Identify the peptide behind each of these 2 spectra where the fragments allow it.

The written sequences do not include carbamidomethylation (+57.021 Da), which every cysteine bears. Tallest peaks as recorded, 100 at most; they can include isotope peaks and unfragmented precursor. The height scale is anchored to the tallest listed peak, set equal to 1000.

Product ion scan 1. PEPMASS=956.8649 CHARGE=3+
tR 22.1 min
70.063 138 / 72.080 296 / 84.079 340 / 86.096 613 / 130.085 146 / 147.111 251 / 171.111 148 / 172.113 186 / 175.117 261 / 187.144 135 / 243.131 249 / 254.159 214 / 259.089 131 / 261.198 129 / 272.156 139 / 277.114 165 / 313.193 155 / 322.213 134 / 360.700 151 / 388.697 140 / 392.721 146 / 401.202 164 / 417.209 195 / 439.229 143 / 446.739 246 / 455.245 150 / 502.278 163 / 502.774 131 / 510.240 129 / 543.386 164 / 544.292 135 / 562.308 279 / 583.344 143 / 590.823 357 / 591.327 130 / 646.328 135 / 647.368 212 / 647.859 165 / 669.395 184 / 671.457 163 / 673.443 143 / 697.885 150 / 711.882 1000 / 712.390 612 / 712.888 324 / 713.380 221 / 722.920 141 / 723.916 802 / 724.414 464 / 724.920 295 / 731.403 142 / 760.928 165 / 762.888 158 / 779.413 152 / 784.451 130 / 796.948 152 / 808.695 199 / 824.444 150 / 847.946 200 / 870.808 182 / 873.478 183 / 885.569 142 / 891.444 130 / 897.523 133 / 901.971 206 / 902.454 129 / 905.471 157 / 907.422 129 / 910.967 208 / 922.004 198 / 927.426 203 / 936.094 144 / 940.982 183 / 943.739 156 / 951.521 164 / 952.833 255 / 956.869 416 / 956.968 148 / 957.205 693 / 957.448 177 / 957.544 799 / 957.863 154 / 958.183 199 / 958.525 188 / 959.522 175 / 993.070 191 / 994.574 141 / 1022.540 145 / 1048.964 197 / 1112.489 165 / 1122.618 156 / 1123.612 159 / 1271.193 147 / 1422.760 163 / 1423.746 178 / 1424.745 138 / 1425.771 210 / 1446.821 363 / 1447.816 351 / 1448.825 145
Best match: PRPGVTEATITGLEPATEYTIQVIALK [confident]
Chemical formula: C129H214N32O41
Error: +2.9 ppm
Matched intensity: 41%
Labelled peaks:
| m/z | ion |
|---|---|
| 147.111 | y1 |
| 543.386 | y5 |
| 671.457 | y6 |
| 885.569 | y8 |
| 1446.821 | y13 |
| 723.916 | y13^2 |
| 873.478 | y16^2 |
| 254.159 | b2 |
| 455.245 | b9^2 |
| 1123.612 | b11 |
| 562.308 | b11^2 |
| 590.823 | b12^2 |
| 647.368 | b13^2 |
| 1422.760 | b14 |
| 711.882 | b14^2 |
| 910.967 | b18^2 |
| 130.085 | y1-17 |
| 1122.618 | y21-17^2 |
| 901.971 | b18-18^2 |
| 902.454 | b18-17^2 |
| 401.202 | int(VTEA) |
| 70.063 | imm P |
| 72.080 | imm V |
| 86.096 | imm L/I |
| 591.327 | b12^2 13C |
| 712.390 | b14^2 13C |
| 712.888 | b14^2 13C2 |
| 724.414 | y13^2 13C |
| 724.920 | y13^2 13C2 |
| 1447.816 | y13 13C |
| 1448.825 | y13 13C2 |

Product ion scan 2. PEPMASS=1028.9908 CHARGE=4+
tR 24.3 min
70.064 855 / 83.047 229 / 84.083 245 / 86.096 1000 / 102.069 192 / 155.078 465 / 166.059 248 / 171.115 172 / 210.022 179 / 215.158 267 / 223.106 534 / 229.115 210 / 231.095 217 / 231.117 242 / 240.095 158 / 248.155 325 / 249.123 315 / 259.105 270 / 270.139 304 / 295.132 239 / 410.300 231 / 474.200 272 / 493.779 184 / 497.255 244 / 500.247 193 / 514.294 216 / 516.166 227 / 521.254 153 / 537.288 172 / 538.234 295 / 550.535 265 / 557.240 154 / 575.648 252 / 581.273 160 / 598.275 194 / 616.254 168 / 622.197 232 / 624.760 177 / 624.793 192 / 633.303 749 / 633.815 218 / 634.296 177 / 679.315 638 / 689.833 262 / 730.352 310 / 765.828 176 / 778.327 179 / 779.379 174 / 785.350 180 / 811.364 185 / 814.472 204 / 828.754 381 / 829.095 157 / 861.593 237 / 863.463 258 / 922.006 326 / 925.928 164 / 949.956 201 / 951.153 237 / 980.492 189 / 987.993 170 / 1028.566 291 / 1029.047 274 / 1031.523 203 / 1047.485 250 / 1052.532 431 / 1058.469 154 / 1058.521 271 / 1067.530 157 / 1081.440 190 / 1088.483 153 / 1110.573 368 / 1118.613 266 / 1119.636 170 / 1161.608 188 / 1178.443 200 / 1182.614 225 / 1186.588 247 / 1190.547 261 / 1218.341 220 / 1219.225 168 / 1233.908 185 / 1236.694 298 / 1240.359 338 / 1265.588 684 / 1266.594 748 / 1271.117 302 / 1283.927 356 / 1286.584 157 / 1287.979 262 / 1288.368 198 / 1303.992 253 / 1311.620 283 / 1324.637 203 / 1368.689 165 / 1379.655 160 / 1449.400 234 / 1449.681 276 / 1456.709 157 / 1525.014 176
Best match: SYPGSQ[Deamidated]LDILIDQGKDDQFLSDGQLLPDNFIAACTEK [doubtful]; else SYPGSQLDILIDQGKDDQFLSDGQ[Deamidated]LLPDNFIAACTEK [doubtful]; else SYPGSQLDILIDQGKDDQ[Deamidated]FLSDGQLLPDNFIAACTEK [doubtful]; else SYPGSQLDILIDQ[Deamidated]GKDDQFLSDGQLLPDNFIAACTEK [doubtful]
Labelled peaks for the first candidate:
| m/z | ion |
|---|---|
| 679.315 | y6 |
| 1265.588 | y11 |
| 633.303 | y11^2 |
| 689.833 | y12^2 |
| 1311.620 | b24^2 |
| 624.793 | y11-17^2 |
| 987.993 | y18-17^2 |
| 474.200 | b5-18 |
| 1058.521 | b10-17 |
| 223.106 | a2 |
| 70.064 | imm P |
| 86.096 | imm L/I |
| 1266.594 | y11 13C |

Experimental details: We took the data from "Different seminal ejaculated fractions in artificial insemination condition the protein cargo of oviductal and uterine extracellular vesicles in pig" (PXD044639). Origin (species): Sus scrofa domesticus. The peptides come from proteins digested with trypsin. Fragmentation by CID.